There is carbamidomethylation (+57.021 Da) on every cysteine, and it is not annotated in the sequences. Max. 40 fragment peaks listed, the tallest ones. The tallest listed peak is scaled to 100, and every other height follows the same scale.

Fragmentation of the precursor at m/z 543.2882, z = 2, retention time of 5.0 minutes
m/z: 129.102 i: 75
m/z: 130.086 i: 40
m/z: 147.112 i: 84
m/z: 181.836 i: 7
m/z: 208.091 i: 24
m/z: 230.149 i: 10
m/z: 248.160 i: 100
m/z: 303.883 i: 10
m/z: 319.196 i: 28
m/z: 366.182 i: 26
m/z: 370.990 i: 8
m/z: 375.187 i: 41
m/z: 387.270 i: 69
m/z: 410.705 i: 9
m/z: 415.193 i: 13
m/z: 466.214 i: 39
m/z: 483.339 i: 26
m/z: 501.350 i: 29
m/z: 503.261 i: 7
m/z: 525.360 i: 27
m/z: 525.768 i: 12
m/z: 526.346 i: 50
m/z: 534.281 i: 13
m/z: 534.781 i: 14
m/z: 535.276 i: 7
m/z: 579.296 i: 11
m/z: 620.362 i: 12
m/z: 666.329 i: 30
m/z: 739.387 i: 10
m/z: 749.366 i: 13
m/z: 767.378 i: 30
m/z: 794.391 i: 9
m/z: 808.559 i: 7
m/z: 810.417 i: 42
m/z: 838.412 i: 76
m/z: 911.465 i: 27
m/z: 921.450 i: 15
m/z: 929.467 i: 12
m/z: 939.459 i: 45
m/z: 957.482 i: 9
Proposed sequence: RHGDLSTATK (high, 99%)
Formula: C44H76N16O16
Calculated mass: 1084.5625 Da
Mass error: -0.6 ppm
Intensity explained: 69%
Cleavages seen: 7 of 9
Source protein: Actin-binding LIM protein 3 (ABLIM3, O94929)
Position in protein: 449-458
Species: Homo sapiens
Peak labels:
y1-H2O	129.102
y1-NH3	130.086
y1	147.112
y2-H2O	230.149
y2	248.160
y3	319.196
b7-H2O++	375.187
b8-H2O++	410.705
b4	466.214
p-H2O++	534.281
p-H2O++ iso1	534.781
b5	579.296
y6	620.362
b6	666.329
b7-H2O	749.366
b7	767.378
a8	810.417
b8	838.412
y9-H2O	911.465
b9-H2O	921.450
y9	929.467
b9	939.459

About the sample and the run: The sample was sourced from Homo sapiens. Experimental condition: material: right atrium biopsy; clinical group: mitral valve regurgitation; fraction: 12. The proteins were cleaved with trypsin. Fragmentation was carried out by HCD, with Q Exactive as the instrument.